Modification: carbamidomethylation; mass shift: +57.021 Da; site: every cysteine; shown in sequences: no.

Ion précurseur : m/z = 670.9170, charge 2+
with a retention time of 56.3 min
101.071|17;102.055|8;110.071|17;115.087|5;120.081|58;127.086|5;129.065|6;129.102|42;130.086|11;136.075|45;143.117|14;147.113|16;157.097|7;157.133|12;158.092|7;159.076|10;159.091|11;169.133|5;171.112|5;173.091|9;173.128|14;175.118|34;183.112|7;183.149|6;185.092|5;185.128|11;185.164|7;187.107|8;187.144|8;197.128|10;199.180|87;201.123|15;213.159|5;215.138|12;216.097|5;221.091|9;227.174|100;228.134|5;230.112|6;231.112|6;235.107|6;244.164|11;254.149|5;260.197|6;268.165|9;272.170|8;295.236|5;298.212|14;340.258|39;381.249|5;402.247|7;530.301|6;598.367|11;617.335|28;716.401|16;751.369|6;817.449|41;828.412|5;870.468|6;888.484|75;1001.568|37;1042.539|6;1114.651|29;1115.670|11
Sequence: LILIATVSQGGLR (0.99)
Modified residues: none
Formula: C60H109N17O17
Precursor mass error: +0.5 ppm
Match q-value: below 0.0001
Taxon: Phaeodactylum tricornutum
Precursor neutral mass: 1339.819 Da
Peak identities: 101.071 Q immonium | 143.117 internal GL-CO | 157.133 internal IA-CO | 158.092 y1-NH3 | 171.112 internal GL | 173.091 internal AT | 173.128 internal TV-CO | 175.118 y1 | 183.112 internal TV-H2O | 185.128 internal IA | 187.107 internal VS | 199.180 a2 | 201.123 internal TV | 216.097 internal SQ | 227.174 b2 | 228.134 internal GGL | 298.212 internal LIA | 340.258 b3 | 402.247 y4 | 530.301 y5 | 617.335 y6 | 716.401 y7 | 817.449 y8 | 870.468 y9-H2O | 888.484 y9 | 1001.568 y10 | 1114.651 y11

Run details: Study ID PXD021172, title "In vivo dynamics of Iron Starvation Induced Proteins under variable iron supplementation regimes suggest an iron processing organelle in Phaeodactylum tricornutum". The sample derives from Phaeodactylum tricornutum. The sample: material: cells. Proteolysis was carried out with trypsin. These spectra were measured on Q Exactive Plus.